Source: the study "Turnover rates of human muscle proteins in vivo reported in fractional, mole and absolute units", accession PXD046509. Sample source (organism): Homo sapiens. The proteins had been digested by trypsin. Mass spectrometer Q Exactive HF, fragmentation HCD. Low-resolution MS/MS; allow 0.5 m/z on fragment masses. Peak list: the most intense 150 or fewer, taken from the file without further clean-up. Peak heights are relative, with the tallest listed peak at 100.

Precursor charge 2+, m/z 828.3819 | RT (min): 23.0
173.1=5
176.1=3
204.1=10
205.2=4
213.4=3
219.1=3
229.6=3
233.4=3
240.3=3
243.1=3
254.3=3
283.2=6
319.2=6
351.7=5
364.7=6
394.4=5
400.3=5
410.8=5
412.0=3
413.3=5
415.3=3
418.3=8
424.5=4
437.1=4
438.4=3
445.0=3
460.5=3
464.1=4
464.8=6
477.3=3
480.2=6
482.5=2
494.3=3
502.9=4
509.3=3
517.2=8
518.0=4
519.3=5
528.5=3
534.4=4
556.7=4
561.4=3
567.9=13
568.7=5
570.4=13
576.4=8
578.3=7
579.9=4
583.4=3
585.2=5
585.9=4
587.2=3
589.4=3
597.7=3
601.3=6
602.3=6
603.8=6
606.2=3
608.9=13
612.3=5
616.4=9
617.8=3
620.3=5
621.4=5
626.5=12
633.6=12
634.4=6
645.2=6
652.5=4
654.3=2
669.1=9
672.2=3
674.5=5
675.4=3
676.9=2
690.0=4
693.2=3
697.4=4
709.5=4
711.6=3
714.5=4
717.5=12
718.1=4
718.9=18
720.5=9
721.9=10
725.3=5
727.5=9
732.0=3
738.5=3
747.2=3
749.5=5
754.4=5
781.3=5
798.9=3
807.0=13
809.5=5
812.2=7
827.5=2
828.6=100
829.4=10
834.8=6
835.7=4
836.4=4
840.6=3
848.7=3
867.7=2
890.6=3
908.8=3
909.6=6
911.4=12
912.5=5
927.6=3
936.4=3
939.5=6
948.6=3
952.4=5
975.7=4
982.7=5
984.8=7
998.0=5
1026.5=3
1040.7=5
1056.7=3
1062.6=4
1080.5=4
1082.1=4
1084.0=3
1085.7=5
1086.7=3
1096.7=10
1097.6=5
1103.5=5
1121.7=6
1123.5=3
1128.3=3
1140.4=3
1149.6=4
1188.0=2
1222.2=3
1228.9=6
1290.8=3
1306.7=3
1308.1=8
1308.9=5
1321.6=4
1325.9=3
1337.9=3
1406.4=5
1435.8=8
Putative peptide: [Carbamyl]-C[Carbamidomethyl]QGGNNAGHTVVVDGK
Assignment confidence: fair
Lower-ranked matches: none found
Precursor neutral mass: 1654.749 Da
Marked peaks: 176.1 -> a1, 204.1 -> b1 or y2, 319.2 -> y3, 418.3 -> y4, 517.2 -> y5, 616.4 -> y6, 634.4 -> y13(2+), 717.5 -> y7, 911.4 -> y9, 912.5 -> y9 M+1, 939.5 -> b9, 982.7 -> y10, 1096.7 -> y11, 1097.6 -> y11 M+1